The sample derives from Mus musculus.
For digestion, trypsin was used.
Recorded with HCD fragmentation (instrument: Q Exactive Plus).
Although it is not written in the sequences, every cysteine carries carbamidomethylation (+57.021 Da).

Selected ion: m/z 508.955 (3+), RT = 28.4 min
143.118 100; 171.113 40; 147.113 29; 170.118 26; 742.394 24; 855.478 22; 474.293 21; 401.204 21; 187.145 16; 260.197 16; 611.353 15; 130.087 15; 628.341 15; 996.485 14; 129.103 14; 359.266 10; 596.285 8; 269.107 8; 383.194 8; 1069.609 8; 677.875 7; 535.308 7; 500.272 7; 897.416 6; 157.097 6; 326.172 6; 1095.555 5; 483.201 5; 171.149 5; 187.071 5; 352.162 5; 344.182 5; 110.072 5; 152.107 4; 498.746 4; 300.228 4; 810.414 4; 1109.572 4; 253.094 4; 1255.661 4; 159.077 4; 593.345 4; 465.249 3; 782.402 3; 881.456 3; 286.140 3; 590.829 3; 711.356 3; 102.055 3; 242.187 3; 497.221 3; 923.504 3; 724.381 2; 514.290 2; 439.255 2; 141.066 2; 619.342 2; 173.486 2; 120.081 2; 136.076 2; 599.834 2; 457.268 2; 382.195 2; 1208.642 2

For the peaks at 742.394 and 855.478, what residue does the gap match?
Observed 113.084, residue mass 113.084, matched to leucine or isoleucine (L/I).

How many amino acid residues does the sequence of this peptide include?
Number of residues: 13.

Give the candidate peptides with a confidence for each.
- AVVGEK(+86.04)IMHDVIK (prob. 0.90)

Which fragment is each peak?
* 102.06 = imm E
* 110.07 = imm H
* 129.10 = y1-H2O
* 130.09 = y1-NH3
* 143.12 = a2
* 147.11 = y1
* 157.10 = internal VG
* 159.08 = internal GE-CO
* 171.11 = b2
* 187.07 = internal GE
* 242.19 = a3
* 253.09 = internal HD
* 260.20 = y2
* 269.11 = internal MH
* 286.14 = internal VGE
* 326.17 = internal EK(+86.04)-H2O
* 344.18 = internal EK(+86.04)
* 352.16 = internal HDV
* 359.27 = y3
* 382.20 = internal IMH
* 383.19 = internal GEK(+86.04)-H2O
* 401.20 = internal GEK(+86.04)
* 457.27 = y4-NH3
* 465.25 = internal HDVI
* 474.29 = y4
* 483.20 = internal MHDV
* 497.22 = internal IMHD
* 500.27 = internal VGEK(+86.04)
* 514.29 = internal GEK(+86.04)I
* 535.31 = y8(2+)
* 590.83 = y9-H2O(2+)
* 593.35 = y5-H2O
* 599.83 = y9(2+)
* 611.35 = y5
* 628.34 = y10(2+)
* 677.88 = y11(2+)
* 724.38 = y6-H2O
* 742.39 = y6
* 855.48 = y7
* 1069.61 = y8

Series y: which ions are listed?
y1, y2, y3, y4, y5, y6, y7, y8, y9, y10 and y11.

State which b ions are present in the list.
b2.

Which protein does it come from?
Syntaxin-binding protein 1 (Stxbp1, O08599), residues 8 to 20.

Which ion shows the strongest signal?
The ion observed at m/z 143.118 is a2. It represents the first 2 residues (AV), charge 1+, minus CO.